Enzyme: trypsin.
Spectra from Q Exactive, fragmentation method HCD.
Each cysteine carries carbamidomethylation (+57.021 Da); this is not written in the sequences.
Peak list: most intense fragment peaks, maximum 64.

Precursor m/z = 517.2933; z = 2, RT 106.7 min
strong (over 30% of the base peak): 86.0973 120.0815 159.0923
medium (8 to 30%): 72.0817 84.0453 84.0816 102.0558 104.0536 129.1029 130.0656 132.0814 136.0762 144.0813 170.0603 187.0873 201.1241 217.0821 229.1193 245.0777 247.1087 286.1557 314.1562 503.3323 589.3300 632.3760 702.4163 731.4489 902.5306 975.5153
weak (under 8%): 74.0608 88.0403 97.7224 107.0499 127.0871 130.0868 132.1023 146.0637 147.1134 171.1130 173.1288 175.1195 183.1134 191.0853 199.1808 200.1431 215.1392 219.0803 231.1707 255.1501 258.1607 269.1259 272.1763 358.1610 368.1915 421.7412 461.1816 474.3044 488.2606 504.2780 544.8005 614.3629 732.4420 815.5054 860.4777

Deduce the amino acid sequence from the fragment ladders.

The uncharged mass of the precursor at m/z 517.2933 (2+) is 1032.572 Da.

y ladder from the C-terminus, baseline water + proton = 19.018:
y1 175.1195: +156.1017 = R
y? 474.3044: +299.1849 = a gap that this step does not resolve
y? 589.3300: +115.0256 = D
y? 702.4163: +113.0863 = L/I
y? 815.5054: +113.0891 = L/I
y? 902.5306: +87.0252 = S
What is left from the last y ion to MH+: 131.05 = M

Result: MSLLD(299.1849 Da)R, incomplete where a mass is shown. Leu and Ile weigh the same, so both are written L.

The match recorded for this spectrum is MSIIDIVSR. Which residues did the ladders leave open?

IVS weighs 299.185, for the gap of 299.1849.
Total: 1032.564 Da calculated, 1032.572 Da from the precursor.

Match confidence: 99%
Fragment assignments: [(175.1195, "y1+"), (474.3044, "y4+"), (589.3300, "y5+"), (702.4163, "y6+"), (815.5054, "y7+"), (902.5306, "y8+"), (219.0803, "b2+"), (314.1562, "b3-H2O+"), (191.0853, "a2+"), (72.0817, "V immonium"), (86.0973, "L/I immonium"), (88.0403, "D immonium"), (104.0536, "M immonium")]